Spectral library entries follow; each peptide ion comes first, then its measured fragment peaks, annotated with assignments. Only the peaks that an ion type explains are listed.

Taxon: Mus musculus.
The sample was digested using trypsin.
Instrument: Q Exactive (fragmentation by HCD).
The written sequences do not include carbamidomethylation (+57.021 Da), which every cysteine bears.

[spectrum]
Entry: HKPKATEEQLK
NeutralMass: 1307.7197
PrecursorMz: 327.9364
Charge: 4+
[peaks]
1. 102.055 ... 382 (E immonium)
2. 110.071 ... 999 (H immonium)
3. 129.102 ... 994 (y1-H2O)
4. 130.086 ... 613 (y1-NH3)
5. 147.112 ... 753 (y1)
6. 246.157 ... 100 (b4++)
7. 248.150 ... 142 (b2-H2O)
8. 260.196 ... 262 (y2)
9. 266.160 ... 146 (b2)
10. 272.670 ... 172 (b5-H2O++)
11. 281.675 ... 117 (b5++)
12. 323.195 ... 147 (b6-H2O++)
13. 332.199 ... 223 (b6++)
14. 370.244 ... 99 (y3-H2O)
15. 371.227 ... 383 (y3-NH3)
16. 396.721 ... 197 (b7++)
Match confidence: very high